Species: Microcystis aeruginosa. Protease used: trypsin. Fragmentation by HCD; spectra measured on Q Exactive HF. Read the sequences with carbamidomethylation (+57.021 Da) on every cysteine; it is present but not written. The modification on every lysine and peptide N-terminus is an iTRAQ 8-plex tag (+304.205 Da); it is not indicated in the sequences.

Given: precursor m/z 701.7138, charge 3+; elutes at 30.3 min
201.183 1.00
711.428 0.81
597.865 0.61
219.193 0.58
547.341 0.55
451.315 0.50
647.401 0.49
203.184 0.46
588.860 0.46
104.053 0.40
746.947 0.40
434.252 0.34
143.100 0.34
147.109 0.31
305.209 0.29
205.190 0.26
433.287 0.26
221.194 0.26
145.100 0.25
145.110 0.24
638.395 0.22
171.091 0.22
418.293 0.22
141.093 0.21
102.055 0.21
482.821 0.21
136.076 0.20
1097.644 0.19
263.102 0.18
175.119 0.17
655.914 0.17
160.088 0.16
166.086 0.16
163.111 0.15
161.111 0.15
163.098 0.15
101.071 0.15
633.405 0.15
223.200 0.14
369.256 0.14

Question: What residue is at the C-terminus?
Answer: F, phenylalanine.

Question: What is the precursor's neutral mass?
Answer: Using (m/z − 1.00728) × 3, the mass is 2102.120 Da.

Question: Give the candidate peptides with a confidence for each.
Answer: {"KQVETVQAAEMNF": "very high, 99%"}

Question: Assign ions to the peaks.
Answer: 166.086 y1, 369.256 b1^2, 433.287 b2^2, 482.821 b3^2, 547.341 b4^2, 597.865 b5^2, 647.401 b6^2, 711.428 b7^2, 746.947 b8^2, 263.102 y2-NH3, 588.860 b5-H2O^2, 638.395 b6-H2O^2, 101.071 Imm-Q, 102.055 Imm-E, 104.053 Imm-M, 305.209 whole tag

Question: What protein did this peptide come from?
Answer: Cytochrome f (petA, B0JXB8), residues 316 to 328.